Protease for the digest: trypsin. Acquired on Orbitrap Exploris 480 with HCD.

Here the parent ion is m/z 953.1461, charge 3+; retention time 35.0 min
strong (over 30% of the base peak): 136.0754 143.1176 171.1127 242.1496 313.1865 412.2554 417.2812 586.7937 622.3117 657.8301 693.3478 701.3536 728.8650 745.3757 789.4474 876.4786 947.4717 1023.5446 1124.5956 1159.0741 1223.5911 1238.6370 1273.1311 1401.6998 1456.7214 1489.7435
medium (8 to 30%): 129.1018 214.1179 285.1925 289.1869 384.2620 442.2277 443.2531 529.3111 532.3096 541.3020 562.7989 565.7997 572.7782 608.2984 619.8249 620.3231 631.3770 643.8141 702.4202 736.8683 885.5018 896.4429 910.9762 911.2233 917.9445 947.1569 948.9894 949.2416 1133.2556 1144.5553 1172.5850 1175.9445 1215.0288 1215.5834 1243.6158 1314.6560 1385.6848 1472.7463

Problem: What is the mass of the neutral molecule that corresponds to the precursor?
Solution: M = (m/z − 1.00728) × 3 = 2856.416 Da.

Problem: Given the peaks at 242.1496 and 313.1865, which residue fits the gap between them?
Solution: Observed difference: 71.0369. Matching residue: alanine (A). Residue mass: 71.0371.

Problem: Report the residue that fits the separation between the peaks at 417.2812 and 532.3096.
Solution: Observed 115.0284, residue mass 115.0269, matched to aspartate (D).

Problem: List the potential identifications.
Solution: VAAAVETSDKEAAAAAYNTFSSAVDKAAK
P(correct): 99%

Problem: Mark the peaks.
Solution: 129.10 is y1-H2O, 136.08 is imm. Y, 143.12 is a2, 171.11 is b2, 214.12 is internal AAA, 242.15 is b3, 285.19 is a4, 289.19 is y3, 313.19 is b4, 384.26 is a5, 412.26 is b5, 417.28 is y4, 532.31 is y5, 541.30 is b6, 562.80 is y11(2+), 586.79 is b12(2+), 619.82 is y12(2+), 620.32 is y12(2+) M+1, 622.31 is b13(2+), 631.38 is y6, 657.83 is b14(2+), 693.35 is b15(2+), 701.35 is y13(2+), 702.42 is y7, 728.87 is b16(2+), 736.87 is y14(2+), 789.45 is y8, 876.48 is y9, 896.44 is y27(3+), 917.94 is b19(2+), 947.47 is precursor-NH3(3+), 1023.54 is y10, 1124.60 is y11, 1159.07 is y23(2+), 1172.59 is b12, 1223.59 is y24(2+), 1238.64 is y12, 1243.62 is b13, 1273.13 is y25(2+), 1314.66 is b14, 1385.68 is b15, 1401.70 is y13, 1456.72 is b16, 1472.75 is y14